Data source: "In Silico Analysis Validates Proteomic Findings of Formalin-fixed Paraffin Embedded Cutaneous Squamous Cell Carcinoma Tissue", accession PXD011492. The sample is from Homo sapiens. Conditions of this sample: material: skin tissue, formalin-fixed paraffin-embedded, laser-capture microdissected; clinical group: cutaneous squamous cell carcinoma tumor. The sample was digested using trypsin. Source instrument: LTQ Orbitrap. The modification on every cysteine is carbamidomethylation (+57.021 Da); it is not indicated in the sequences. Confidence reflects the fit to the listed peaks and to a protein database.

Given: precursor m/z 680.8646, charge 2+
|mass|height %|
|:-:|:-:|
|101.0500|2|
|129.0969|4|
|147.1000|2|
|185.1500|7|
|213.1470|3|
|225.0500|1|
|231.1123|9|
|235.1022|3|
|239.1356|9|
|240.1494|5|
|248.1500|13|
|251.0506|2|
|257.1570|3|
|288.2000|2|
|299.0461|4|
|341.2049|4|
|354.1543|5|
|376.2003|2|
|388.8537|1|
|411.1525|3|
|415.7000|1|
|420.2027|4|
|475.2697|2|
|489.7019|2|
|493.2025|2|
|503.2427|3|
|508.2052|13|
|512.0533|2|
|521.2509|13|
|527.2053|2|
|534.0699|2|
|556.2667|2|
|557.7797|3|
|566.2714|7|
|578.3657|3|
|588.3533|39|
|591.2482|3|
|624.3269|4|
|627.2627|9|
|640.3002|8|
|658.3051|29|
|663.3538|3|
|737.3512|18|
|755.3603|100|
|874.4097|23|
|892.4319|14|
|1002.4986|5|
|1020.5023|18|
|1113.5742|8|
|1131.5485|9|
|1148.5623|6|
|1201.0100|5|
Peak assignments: 755.3603 -> y7, 588.3533 -> b5-H2O, 658.3051 -> y6, 874.4097 -> y8-H2O, 1020.5023 -> y9, 737.3512 -> y7-H2O, 892.4319 -> y8, 521.2509 -> y5, 1131.5485 -> y10-NH3, 640.3002 -> y6-H2O, 1113.5742 -> b10, 566.2714 -> y10-NH3²⁺, 1148.5623 -> y10, 1002.4986 -> y9-H2O, 624.3269 -> y11²⁺, 420.2027 -> y4, 503.2427 -> y5-H2O, 257.1570 -> internal QK
Leading candidate: IVQKHPHTGDTK - confident, 99%
Mods: none; Monoisotopic mass: 1359.7259 Da; Bond coverage: 9 of 11; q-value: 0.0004; Source protein: Death-associated protein 1 (DAP, P51397); Observed mass: 1359.715 Da; Order taken from the database: G9-D10, T11-K12